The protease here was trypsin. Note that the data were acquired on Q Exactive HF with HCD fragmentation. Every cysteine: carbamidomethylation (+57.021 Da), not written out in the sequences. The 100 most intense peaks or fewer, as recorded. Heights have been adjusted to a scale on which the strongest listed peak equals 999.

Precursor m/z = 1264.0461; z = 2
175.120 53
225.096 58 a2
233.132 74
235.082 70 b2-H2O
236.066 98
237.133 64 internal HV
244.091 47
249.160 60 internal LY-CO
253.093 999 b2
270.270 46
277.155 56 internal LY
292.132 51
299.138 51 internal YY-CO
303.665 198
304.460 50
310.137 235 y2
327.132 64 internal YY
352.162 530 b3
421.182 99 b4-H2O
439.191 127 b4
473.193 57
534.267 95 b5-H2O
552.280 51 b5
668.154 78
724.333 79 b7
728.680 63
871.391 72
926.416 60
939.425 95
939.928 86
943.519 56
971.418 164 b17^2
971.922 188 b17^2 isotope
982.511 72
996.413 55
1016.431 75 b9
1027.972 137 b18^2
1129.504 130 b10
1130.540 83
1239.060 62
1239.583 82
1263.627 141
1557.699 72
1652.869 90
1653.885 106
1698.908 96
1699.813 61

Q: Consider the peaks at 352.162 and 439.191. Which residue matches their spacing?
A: The spacing comes out at 87.029. That corresponds to serine (S), residue mass 87.032.

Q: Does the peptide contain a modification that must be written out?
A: Yes, the peptide carries oxidation on M14.

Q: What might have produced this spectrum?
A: DHVSLGDYEIHDGM(ox)NLELYYQ
ID confidence: 90%

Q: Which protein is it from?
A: Ubiquitin-like protein 5 (UBL5, Q9BZL1, Homo sapiens), residues 53 to 73.

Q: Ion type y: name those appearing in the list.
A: y2.

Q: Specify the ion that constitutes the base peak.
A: The peak at m/z 253.093 belongs to b2, i.e. the first 2 residues (DH), charge 1+.